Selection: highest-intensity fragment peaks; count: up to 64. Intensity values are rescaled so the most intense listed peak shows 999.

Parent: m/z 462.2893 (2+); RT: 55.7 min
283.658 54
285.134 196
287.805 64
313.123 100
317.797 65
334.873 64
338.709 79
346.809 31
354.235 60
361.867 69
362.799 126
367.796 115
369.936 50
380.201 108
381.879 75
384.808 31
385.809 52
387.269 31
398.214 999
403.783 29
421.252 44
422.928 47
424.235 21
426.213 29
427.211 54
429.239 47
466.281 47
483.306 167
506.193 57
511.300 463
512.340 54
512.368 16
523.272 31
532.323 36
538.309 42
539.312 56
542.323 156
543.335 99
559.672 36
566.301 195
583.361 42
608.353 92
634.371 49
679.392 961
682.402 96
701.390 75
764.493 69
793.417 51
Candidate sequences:
#1 LFHIPALL	75%
#2 something unlisted	25%
Neutral mass: 922.564 Da
Annotation: internal-FH = 285.13 | b3-H2O = 380.20 | b3 = 398.21 | a4 = 483.31 | b4 = 511.30 | b5 = 608.35 | b6 = 679.39

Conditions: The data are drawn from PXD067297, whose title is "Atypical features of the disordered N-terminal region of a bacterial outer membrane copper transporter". This sample is of Caulobacter vibrioides NA1000 origin. Sample details: strain: NA1000; medium: PYE. Protein cleavage by trypsin. Spectrometer: timsTOF Pro.